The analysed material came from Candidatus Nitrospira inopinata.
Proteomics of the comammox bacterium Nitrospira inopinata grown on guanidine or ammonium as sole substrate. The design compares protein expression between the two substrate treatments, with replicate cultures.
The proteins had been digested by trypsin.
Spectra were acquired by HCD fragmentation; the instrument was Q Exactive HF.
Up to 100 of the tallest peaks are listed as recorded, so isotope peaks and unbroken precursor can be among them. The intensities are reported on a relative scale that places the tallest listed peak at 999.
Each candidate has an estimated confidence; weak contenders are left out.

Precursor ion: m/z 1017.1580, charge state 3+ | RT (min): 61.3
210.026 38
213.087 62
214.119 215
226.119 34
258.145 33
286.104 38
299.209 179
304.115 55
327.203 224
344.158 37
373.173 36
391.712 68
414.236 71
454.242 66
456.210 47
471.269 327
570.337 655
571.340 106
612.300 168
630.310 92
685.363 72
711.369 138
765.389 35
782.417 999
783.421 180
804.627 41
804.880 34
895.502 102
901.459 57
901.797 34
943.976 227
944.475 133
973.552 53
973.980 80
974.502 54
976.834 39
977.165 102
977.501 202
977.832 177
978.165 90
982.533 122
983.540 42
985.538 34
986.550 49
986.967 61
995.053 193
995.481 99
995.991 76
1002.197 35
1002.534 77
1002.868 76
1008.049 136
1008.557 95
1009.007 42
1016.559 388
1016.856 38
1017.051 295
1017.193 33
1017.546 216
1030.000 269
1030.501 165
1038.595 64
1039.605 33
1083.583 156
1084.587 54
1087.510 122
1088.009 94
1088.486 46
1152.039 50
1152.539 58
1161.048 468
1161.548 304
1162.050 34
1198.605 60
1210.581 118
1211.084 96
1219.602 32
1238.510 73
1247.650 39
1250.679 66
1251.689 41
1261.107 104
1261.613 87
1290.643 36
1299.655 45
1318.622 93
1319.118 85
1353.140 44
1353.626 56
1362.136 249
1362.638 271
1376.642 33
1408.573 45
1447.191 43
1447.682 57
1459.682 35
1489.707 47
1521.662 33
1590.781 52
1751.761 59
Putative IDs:
  (+43.01)-LGISDTVFDGDGRITC(+57.02)TDTSLPDVPQAR (high, 90%)
Modifications: carbamylation on the N-terminus and carbamidomethylation on C16
Calculated monoisotopic mass: 3048.4458 Da
Error: +2.1 ppm
Protein: Uncharacterized protein (NITINOP_1582, A0A0S4KTC6)
Protein's organism: Candidatus Nitrospira
Residues the ladder does not order: G10-D11, G12-R13, I14-T15, P25-R28
Fragment ions: 213.087 is int. PD, 214.119 is b2, 226.119 is int. PQ, 258.145 is int. GIS, 286.104 is int. SDT-H2O, 299.209 is a3, 304.115 is int. SDT, 327.203 is b3, 373.173 is int. GISD, 391.712 is y7^2, 414.236 is b4, 454.242 is y4-NH3, 471.269 is y4, 570.337 is y5, 571.340 is y5 iso1, 612.300 is b6-H2O, 630.310 is b6, 685.363 is y6, 711.369 is b7-H2O, 765.389 is y7-NH3, 782.417 is y7, 783.421 is y7 iso1, 895.502 is y8, 943.976 is y17^2, 944.475 is y17^2 iso1, 982.533 is y9, 983.540 is y9 iso1, 1030.000 is y19^2, 1030.501 is y19^2 iso1, 1083.583 is y10, 1084.587 is y10 iso1, 1087.510 is y20^2, 1088.009 is y20^2 iso1, 1152.039 is y21-H2O^2, 1152.539 is y21-H2O^2 iso1, 1161.048 is y21^2, 1161.548 is y21^2 iso1, 1162.050 is y21^2 iso2, 1198.605 is y11, 1210.581 is y22^2, 1211.084 is y22^2 iso1, 1261.107 is y23^2, 1261.613 is y23^2 iso1, 1299.655 is y12, 1318.622 is y24^2, 1319.118 is y24^2 iso1, 1353.140 is y25-H2O^2, 1362.136 is y25^2, 1362.638 is y25^2 iso1, 1376.642 is b13, 1447.191 is y27^2, 1447.682 is y27^2 iso1, 1459.682 is y13, 1590.781 is b15